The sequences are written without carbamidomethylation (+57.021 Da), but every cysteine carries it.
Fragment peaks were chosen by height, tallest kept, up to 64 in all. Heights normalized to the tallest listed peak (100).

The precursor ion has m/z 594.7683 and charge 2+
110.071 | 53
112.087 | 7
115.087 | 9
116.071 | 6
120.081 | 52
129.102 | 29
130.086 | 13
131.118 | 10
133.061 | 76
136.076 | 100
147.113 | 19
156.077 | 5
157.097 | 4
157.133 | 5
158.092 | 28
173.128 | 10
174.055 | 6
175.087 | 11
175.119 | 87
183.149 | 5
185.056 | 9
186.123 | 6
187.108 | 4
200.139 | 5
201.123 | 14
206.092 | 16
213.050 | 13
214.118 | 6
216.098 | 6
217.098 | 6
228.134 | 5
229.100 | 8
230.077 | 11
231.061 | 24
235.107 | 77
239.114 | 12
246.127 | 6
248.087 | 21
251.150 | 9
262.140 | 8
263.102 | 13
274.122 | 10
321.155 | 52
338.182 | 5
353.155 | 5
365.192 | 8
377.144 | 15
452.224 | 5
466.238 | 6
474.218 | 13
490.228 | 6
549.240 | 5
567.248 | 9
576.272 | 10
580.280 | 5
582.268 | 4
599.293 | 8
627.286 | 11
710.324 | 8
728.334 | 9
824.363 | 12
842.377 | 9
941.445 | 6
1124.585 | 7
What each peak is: y1 (133.061); y2 (248.087); b2 (263.102); b3 (377.144); b4 (490.228); b5 (627.286); b6 (728.334); b7 (842.377); b8 (941.445); y2-H2O (230.077); y2-NH3 (231.061); b6-H2O (710.324); b7-H2O (824.363); a2 (235.107); a5 (599.293); int(HTN) (353.155); int(NLH) (365.192); int(HTNV) (452.224); int(NLHT) (466.238); imm. H (110.071); imm. F (120.081)
Ranked matches:
#1 DFNLHTNVDN (prob. 99%)
PTMs: none
Elemental formula: C50H73N15O19
Theoretical neutral mass: 1187.5207 Da
Precursor error: +1.1 ppm
Share of listed intensity explained: 42%
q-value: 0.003
Precursor neutral mass: 1187.522 Da
Cleavage: one end was not made by the enzyme
Stretches of unproven order: D1-F2

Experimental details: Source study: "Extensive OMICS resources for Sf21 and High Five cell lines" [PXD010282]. Organisms in this study: Spodoptera frugiperda and Trichoplusia ni. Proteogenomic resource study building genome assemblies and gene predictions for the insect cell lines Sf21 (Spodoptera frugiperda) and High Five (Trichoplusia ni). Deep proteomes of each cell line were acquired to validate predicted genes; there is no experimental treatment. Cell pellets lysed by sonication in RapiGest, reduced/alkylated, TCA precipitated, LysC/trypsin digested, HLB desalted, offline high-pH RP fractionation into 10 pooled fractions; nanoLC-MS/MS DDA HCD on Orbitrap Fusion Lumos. Sample conditions: strain: Sf21; material: cells; extract: tryptic peptides, high pH reversed-phase prefractionated; method: MaxQuant Andromeda peak list, HCD FTMS. The proteins were cleaved with trypsin. Charge deconvolution was applied to those fragments whose charge was readable.